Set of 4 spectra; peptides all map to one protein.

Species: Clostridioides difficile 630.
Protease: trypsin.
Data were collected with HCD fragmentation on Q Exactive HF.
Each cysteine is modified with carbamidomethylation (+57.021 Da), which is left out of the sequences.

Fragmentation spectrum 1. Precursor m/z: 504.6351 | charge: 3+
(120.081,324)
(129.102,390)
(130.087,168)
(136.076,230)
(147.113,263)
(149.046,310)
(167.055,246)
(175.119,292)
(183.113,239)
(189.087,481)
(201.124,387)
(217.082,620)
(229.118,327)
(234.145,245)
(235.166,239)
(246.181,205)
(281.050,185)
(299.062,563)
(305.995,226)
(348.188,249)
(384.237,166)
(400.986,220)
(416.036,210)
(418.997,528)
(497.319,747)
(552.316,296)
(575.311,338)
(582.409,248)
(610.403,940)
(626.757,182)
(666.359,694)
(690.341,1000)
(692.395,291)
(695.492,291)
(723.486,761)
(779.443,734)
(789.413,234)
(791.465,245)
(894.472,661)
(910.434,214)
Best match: IRNIILVN(deam)GGLNSK - 99%
Fragment assignments: 129.102 y1-H2O, 130.087 y1-NH3, 147.113 y1, 234.145 y2, 348.188 y3, 384.237 b3, 497.319 b4, 575.311 y6, 582.409 a5, 610.403 b5, 690.341 y7, 695.492 a6, 723.486 b6, 789.413 y8

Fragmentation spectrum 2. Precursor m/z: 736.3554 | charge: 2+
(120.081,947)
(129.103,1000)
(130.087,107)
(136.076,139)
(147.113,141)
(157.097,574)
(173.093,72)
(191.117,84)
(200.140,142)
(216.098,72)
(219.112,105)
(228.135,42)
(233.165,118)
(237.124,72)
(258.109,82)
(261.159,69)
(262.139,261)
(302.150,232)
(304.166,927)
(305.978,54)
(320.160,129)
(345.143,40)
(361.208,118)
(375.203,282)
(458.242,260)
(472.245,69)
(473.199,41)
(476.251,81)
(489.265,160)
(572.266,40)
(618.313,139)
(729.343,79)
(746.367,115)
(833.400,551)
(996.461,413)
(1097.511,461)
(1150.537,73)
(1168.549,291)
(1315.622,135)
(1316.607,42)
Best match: (carb)-IFATYSQEQVDK - 90%
Fragment assignments: 120.081 F immonium, 129.103 a1, 130.087 y1-NH3, 136.076 Y immonium, 147.113 y1, 157.097 b1, 173.093 int. AT, 191.117 int. FA-CO, 200.140 int. QV-CO, 216.098 int. SQ, 219.112 int. FA, 228.135 int. QV, 258.109 int. QE, 262.139 y2, 302.150 int. FAT-H2O, 304.166 b2, 320.160 int. FAT, 345.143 int. SQE, 361.208 y3, 375.203 b3, 458.242 b4-H2O, 472.245 y4-NH3, 473.199 int. SQEQ, 476.251 b4, 489.265 y4, 618.313 y5, 729.343 y6-NH3, 746.367 y6, 833.400 y7, 996.461 y8, 1097.511 y9, 1150.537 y10-H2O, 1168.549 y10, 1315.622 y11

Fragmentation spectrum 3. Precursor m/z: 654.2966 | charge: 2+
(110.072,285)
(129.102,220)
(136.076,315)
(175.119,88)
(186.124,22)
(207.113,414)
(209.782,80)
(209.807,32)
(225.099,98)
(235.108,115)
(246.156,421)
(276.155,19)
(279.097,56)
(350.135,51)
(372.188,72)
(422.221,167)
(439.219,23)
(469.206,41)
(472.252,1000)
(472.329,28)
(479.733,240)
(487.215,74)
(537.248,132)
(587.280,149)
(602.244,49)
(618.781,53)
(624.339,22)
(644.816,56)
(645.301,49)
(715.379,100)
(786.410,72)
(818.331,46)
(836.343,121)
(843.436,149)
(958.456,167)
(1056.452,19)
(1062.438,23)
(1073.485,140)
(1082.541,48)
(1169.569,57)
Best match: AYDN(deam)GAKDPEAR - 99%
Fragment assignments: 136.076 Y immonium, 175.119 y1, 207.113 a2, 235.108 b2, 246.156 y2, 279.097 int. YD, 350.135 b3, 372.188 int. N(deam)GAK, 422.221 y8²⁺, 472.252 y4, 479.733 y9²⁺, 537.248 y10²⁺, 587.280 y5, 618.781 y11²⁺, 715.379 y6, 786.410 y7, 818.331 b8-H2O, 836.343 b8, 843.436 y8, 958.456 y9, 1056.452 y10-NH3, 1062.438 b10, 1073.485 y10

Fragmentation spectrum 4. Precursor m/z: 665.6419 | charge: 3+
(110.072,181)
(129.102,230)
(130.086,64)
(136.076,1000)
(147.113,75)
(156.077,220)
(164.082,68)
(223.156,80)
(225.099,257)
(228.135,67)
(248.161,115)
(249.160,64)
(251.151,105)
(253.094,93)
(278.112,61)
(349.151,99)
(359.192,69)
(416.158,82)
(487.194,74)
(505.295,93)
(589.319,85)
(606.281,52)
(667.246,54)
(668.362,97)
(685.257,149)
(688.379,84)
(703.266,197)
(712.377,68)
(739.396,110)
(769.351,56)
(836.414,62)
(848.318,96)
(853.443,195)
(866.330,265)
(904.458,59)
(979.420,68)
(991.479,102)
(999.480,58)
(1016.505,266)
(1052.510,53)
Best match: N(deam)HYASEYIYNAYKETK - 99%
Fragment assignments: 110.072 H immonium, 129.102 y1-H2O, 130.086 y1-NH3, 136.076 Y immonium, 147.113 y1, 225.099 a2, 248.161 y2, 253.094 b2, 278.112 int. YN, 349.151 int. YNA, 359.192 y3-H2O, 416.158 b3, 487.194 b4, 505.295 y4, 668.362 y5, 685.257 b6-H2O, 703.266 b6, 739.396 y6, 836.414 y7-NH3, 848.318 b7-H2O, 853.443 y7, 866.330 b7, 979.420 b8, 999.480 y8-NH3, 1016.505 y8

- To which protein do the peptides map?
  Aldehyde-alcohol dehydrogenase (adhE1, Q184F6).

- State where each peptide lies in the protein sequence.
  IFATYSQEQVDK (27-38), NHYASEYIYNAYKETK (74-89), IRNIILVNGGLNSK (285-298), AYDNGAKDPEAR (693-704).

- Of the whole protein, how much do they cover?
  They account for 54 of the protein's 867 residues (6%).